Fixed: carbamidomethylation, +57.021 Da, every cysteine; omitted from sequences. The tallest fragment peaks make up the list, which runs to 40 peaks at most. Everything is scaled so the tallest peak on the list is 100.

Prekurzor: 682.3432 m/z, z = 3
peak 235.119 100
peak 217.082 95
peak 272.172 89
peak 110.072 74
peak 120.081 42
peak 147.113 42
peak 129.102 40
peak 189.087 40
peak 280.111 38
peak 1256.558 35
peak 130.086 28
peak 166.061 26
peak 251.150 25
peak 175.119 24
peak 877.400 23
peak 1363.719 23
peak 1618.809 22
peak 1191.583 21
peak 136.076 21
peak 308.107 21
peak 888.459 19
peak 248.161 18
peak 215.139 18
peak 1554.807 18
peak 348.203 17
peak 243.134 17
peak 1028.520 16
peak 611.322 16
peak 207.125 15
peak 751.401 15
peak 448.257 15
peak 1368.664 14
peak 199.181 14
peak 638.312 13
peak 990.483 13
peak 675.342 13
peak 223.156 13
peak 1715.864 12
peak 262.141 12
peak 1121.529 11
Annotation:
147.113 → y1 +K
248.161 → y2 +T
638.312 → y5 +ENF
751.401 → y6 +L
888.459 → y7 +H
1368.664 → y11
1618.809 → y13 +HL
1715.864 → y14 +P
217.082 → b2 +SE
129.102 → y1-H2O
130.086 → y1-NH3
1028.520 → y9-CH4SO
1191.583 → y10-CH4SO
1554.807 → y13-CH4SO
189.087 → a2
207.125 → internal PH-CO
215.139 → internal EI-CO
223.156 → internal HL-CO
235.119 → internal PH
243.134 → internal EI
251.150 → internal HL
348.203 → internal IPH
110.072 → immonium H
120.081 → immonium F
136.076 → immonium Y
Best match: SEIPHLLYGM[Oxidation]HLENFTK, probability 99%
Chemical formula: C93H141N23O27S | Precursor mass error: -0.5 ppm | Matched intensity: 67% | Backbone bonds with an ion: 9 of 16 | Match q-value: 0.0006 | Order not shown by the fragments: S1-E2, H5-L6, L7-M10, E13-F15

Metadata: Species in the dataset: Spodoptera frugiperda and Trichoplusia ni. Recorded for this sample: strain: Sf21; material: cells; extract: tryptic peptides, high pH reversed-phase prefractionated; method: MaxQuant Andromeda peak list, HCD FTMS. The digestion used trypsin. Where isotope peaks gave a fragment's charge, it was converted to its singly charged m/z.